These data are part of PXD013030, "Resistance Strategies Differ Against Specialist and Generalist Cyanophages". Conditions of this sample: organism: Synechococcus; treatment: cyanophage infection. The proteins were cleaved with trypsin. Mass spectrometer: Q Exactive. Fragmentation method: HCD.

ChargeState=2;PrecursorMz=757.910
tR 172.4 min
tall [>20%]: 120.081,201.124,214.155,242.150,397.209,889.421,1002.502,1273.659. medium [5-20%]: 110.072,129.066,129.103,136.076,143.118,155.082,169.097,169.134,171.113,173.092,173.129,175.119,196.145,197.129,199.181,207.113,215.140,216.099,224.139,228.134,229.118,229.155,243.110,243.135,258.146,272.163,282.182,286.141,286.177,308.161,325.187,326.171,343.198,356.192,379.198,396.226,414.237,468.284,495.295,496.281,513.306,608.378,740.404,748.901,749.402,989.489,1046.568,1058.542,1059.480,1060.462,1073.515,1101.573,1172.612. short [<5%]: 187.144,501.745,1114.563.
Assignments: 175.12 (y1 +R), 889.42 (y7), 1002.50 (y8 +L), 1101.57 (y9 +V), 1172.61 (y10 +A), 1273.66 (y11 +T), 242.15 (b2 +QI), 343.20 (b3 +T), 414.24 (b4 +A), 513.31 (b5 +V), 224.14 (b2-18), 325.19 (b3-18), 326.17 (b3-17), 396.23 (b4-18), 397.21 (b4-17), 495.30 (b5-18), 496.28 (b5-17), 608.38 (b6-18), 214.16 (a2), 748.90 (parent-18^2), 143.12 (int. AV-28), 155.08 (int. TA-18), 171.11 (int. AV), 173.09 (int. TA), 187.14 (int. IT-28), 197.13 (int. IT-18), 215.14 (int. IT), 272.16 (int. TAV), 286.18 (int. ITA), 136.08 (Y immonium), 749.40 (parent-18^2 M+1)
What it could be:
* QITAVLPYYGYAR, probability 0.45
* QITAVIPYYGYAR, probability 0.45